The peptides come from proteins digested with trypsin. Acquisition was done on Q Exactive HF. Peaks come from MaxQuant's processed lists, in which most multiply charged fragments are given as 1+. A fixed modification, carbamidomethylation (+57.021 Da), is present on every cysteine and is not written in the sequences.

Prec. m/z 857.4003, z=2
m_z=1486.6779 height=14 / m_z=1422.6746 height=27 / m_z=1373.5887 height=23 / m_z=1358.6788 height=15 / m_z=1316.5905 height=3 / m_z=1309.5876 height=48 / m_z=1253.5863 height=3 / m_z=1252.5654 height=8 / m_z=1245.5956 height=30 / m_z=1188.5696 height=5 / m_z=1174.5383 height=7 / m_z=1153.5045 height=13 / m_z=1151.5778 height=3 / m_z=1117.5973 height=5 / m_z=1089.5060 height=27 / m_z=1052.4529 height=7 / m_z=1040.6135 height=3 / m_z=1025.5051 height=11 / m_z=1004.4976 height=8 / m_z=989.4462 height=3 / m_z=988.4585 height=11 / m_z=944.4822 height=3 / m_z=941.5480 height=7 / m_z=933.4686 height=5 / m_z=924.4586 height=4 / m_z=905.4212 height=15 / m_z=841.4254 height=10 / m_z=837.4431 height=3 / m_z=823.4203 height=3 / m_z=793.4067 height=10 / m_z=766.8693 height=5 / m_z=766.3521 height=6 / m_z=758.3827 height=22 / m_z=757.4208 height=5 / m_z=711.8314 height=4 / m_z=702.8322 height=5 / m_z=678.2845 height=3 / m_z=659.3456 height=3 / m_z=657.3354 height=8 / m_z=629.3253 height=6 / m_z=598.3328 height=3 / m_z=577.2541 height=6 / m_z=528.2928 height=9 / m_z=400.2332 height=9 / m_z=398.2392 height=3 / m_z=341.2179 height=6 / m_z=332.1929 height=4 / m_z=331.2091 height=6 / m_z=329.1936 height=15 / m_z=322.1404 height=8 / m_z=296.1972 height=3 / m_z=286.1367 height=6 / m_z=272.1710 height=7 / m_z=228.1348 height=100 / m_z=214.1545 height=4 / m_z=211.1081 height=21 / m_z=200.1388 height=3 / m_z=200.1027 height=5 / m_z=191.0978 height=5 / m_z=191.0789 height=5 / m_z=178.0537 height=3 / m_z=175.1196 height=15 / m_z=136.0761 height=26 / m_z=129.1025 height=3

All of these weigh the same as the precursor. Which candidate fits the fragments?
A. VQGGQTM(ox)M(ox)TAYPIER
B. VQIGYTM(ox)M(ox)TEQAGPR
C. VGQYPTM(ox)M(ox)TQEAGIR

Best fit: B

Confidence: confident, 99%
Labelled peaks: imm Y at 136.0761 | y1 at 175.1196 | int(QA) at 200.1027 | a2 at 200.1388 | b2-NH3 at 211.1081 | b2 at 228.1348 | y2 at 272.1710 | int(GYT) at 322.1404 | y3 at 329.1936 | b3 at 341.2179 | b4 at 398.2392 | y4 at 400.2332 | y5 at 528.2928 | y10^2 at 577.2541 | y6 at 657.3354 | y12-H2O^2 at 678.2845 | y7 at 758.3827 | y8-CH4SO at 841.4254 | y8 at 905.4212 | y9-CH4SO at 988.4585 | y9 at 1052.4529 | y10-CH4SO at 1089.5060 | y10 at 1153.5045 | y11-CH4SO at 1252.5654 | y12-CH4SO at 1309.5876 | y12 at 1373.5887 | y13-CH4SO at 1422.6746 | y13 at 1486.6779